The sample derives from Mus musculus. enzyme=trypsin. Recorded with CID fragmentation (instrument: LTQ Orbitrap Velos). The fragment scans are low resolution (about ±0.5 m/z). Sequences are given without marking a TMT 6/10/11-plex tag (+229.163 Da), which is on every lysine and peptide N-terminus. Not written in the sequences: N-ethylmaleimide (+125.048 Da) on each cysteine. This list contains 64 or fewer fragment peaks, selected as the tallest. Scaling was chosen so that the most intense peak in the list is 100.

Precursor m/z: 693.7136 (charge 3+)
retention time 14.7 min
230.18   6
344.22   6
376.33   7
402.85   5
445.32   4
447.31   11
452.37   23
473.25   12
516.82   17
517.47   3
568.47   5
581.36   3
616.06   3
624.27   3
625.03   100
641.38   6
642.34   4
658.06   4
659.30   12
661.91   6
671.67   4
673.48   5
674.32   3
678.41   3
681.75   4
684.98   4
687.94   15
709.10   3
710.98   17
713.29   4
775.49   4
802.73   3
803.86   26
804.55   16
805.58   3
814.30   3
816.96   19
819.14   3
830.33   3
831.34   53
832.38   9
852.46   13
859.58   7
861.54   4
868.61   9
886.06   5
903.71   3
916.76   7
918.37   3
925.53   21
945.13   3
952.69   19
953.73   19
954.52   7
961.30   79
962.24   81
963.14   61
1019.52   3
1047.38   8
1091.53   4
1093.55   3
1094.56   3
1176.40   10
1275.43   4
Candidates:
1. NEGEGDSEEVKAK (secure)
Formula: C79[13C]12H150N19[15N]3O32
Monoisotopic mass: 2078.1100 Da
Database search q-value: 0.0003
Source protein: CAAX prenyl protease 1 homolog (Zmpste24, Q80W54)
Species: Mus musculus
Peak assignments:
344.22	b1
376.33	y1
402.85	y3 2+
445.32	a2
447.31	y2
452.37	y4 2+
473.25	b2
516.82	y5 2+
581.36	y6 2+
625.03	y7 2+
641.38	b4-H2O
659.30	b4
687.94	p-H2O 3+
710.98	y9 2+
775.49	y10 2+
803.86	y11 2+
804.55	y3
805.58	y3 M+1
814.30	b6-NH3
816.96	b11 2+
831.34	b6
832.38	b6 M+1
852.46	b12 2+
868.61	y12 2+
903.71	y4
918.37	b7
1047.38	b8
1176.40	b9
1275.43	b10